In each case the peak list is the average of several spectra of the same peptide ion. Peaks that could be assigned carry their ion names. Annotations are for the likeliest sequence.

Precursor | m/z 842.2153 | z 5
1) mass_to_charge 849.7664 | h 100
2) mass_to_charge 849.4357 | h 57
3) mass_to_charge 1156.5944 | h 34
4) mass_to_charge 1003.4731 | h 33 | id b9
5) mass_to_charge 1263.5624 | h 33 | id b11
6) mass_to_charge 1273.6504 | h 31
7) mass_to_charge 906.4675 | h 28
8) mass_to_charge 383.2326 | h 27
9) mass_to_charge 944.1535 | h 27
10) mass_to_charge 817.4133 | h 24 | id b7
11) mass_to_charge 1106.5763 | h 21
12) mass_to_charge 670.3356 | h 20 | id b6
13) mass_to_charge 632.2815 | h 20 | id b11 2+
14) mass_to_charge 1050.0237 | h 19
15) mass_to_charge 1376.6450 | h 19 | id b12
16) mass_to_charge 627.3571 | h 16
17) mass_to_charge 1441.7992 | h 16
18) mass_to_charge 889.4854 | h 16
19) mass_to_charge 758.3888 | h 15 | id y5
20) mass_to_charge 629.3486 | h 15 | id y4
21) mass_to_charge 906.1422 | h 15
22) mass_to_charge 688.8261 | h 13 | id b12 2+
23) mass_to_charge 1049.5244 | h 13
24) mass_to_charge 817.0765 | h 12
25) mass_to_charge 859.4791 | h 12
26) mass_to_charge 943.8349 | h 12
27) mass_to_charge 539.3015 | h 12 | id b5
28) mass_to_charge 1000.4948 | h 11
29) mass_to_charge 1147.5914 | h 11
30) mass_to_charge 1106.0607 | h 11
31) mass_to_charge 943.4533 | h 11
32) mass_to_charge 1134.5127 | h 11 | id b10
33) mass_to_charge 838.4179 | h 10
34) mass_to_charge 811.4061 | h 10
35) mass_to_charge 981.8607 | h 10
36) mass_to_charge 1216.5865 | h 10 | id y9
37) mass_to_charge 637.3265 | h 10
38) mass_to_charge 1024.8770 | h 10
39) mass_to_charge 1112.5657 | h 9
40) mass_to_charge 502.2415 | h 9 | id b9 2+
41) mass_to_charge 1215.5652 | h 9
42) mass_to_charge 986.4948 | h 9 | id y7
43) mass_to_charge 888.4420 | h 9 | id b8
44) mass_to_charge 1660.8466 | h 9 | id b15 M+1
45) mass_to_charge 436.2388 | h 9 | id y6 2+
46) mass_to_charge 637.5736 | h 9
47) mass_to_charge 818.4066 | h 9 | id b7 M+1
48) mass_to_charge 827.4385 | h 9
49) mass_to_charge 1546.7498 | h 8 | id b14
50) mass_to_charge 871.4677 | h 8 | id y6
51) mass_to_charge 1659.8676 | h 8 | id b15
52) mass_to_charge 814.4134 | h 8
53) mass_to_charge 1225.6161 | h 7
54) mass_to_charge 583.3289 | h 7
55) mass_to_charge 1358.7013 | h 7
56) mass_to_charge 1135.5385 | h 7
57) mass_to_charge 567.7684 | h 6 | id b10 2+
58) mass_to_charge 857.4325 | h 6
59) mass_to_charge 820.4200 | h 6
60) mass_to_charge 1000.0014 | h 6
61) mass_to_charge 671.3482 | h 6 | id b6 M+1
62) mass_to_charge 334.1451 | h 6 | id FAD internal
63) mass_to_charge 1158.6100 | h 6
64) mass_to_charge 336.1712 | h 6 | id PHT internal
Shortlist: {"ERPGVMFADMELIGIPHTIVLGDRN[+0.9840]LDN[+0.9840]DDIEYKYR": "strong"}
Formula: C185H288N48O60S2
Bonds covered: 15 of 35
Source protein: Proline--tRNA ligase (proS, P16659)

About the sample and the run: Sample origin: Escherichia coli. Fragmentation was done with HCD.